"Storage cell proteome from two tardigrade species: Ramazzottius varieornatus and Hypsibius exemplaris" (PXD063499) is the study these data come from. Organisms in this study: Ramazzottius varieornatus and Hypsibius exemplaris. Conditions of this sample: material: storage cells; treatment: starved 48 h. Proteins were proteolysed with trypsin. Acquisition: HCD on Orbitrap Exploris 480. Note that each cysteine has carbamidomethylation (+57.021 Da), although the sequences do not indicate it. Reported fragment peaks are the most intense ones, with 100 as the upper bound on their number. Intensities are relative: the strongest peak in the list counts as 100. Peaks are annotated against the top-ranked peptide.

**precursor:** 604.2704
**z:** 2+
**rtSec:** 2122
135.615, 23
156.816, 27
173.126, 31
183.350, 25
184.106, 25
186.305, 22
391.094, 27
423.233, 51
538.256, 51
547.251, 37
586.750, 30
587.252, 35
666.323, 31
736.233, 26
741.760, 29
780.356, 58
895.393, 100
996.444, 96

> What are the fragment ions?
423.23 y3; 538.26 y4; 666.32 y5; 780.36 y6; 895.39 y7; 996.44 y8; 547.25 y9 2+; 184.11 a2

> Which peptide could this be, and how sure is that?
NPTDNQDTFR
Conf.: firm, 99%

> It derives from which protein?
Uncharacterized protein (BV898_10022, A0A1W0WKN3, Hypsibius exemplaris), residues 301 to 310.